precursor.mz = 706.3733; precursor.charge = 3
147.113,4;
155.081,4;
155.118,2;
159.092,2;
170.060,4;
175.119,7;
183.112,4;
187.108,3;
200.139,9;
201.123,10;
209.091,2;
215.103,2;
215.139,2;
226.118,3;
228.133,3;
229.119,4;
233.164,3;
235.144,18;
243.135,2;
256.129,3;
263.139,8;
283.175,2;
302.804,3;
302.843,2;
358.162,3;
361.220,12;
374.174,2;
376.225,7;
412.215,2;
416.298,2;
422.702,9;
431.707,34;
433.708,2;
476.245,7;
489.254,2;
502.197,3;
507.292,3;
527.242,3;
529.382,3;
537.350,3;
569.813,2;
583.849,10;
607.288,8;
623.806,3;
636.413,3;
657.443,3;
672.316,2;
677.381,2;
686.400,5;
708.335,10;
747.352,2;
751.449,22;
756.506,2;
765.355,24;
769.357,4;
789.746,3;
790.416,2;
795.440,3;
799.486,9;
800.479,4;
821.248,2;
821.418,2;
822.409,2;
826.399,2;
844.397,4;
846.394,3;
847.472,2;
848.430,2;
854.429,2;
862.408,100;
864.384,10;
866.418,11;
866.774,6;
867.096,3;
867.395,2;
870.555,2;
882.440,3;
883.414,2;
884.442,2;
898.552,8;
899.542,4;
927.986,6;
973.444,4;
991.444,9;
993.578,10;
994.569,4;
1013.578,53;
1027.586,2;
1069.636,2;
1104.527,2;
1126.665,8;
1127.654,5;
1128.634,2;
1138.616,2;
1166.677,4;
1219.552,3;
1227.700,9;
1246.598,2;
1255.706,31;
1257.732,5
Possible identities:
- YVPRAVLVDLEPGTMDSVR - near certain, 99%
PTMs: none
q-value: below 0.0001
Observed mass: 2116.098 Da
Order not shown by the fragments: Y1-V2, P3-V6, S17-V18
Labelled peaks: int. PG at 155.081 | y_1 at 175.119 | int. SV at 187.108 | int. DL-CO at 201.123 | int. VD at 215.103 | int. LE-CO at 215.139 | int. DL at 229.119 | a_2 at 235.144 | int. LE at 243.135 | int. PGT at 256.129 | b_2 at 263.139 | int. DLE at 358.162 | y_3 at 361.220 | y_7-H2O²⁺ at 374.174 | y_8-H2O²⁺ at 422.702 | y_8²⁺ at 431.707 | y_4 at 476.245 | int. PGTMD at 502.197 | b_9²⁺ at 507.292 | int. PRAVL at 537.350 | y_5 at 607.288 | b_6 at 686.400 | y_6 at 708.335 | y_7-H2O at 747.352 | y_7 at 765.355 | b_7 at 799.486 | y_8-H2O at 844.397 | y_8 at 862.408 | a_8 at 870.555 | b_8 at 898.552 | y_17²⁺ at 927.986 | y_9-H2O at 973.444 | y_9 at 991.444 | b_9 at 1013.578 | y_10 at 1104.527 | b_10 at 1126.665 | y_11 at 1219.552 | b_11 at 1255.706

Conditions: Taxon: Mus musculus. Recorded for this sample: strain: NRAS-mutated mouse melanoma cells; material: cultured melanoma cells; medium: HAM F-12 with 10% fetal bovine serum; extract: anti-ARAF immunoprecipitation, on-bead tryptic digest. Protease for the digest: trypsin. Which instrument and fragmentation? Q Exactive HF-X and HCD.